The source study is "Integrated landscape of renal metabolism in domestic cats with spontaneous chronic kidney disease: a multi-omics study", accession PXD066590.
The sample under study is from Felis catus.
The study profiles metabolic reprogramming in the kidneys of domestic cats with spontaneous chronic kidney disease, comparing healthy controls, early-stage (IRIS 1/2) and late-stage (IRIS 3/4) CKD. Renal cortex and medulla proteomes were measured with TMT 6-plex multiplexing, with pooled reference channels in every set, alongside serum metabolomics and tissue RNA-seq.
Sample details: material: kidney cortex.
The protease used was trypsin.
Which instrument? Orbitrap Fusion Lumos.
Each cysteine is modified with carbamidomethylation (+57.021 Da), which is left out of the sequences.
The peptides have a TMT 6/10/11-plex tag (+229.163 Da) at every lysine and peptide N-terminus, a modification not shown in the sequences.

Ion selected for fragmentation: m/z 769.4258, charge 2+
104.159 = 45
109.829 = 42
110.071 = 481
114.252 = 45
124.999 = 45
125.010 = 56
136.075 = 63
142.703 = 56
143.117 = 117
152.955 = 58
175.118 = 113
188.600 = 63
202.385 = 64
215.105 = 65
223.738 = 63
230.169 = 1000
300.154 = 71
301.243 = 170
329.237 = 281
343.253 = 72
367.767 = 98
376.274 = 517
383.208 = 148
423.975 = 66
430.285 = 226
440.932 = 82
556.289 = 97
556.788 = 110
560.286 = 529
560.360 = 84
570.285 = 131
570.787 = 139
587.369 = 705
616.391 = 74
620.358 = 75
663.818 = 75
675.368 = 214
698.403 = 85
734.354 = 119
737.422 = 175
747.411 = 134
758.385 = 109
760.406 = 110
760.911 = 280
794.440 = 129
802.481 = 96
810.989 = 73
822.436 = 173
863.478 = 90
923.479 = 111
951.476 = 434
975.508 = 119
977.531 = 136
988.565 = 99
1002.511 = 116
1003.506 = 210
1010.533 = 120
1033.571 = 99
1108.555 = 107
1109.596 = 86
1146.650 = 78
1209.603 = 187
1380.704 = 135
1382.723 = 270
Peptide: VTMNFEPNK
Estimated confidence: 99%
Other candidates: none
Formula: C63[13C]8H114N14[15N]2O19S; Monoisotopic mass: 1536.8376 Da; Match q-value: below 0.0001; Protein: VWFA domain-containing protein (ITGA1, A0ABI7XSL0); Residues: 682-690; Residues the ladder does not order: P7-N8
Matched peaks: 230.17 -> tag ion, 301.24 -> a1, 329.24 -> b1, 376.27 -> y1, 430.29 -> b2, 587.37 -> y3, 675.37 -> b4, 698.40 -> y4-H2O, 760.91 -> precursor-NH3²⁺, 794.44 -> a5, 822.44 -> b5, 863.48 -> y5, 923.48 -> a6, 951.48 -> b6, 977.53 -> y6, 1108.56 -> y7, 1209.60 -> y8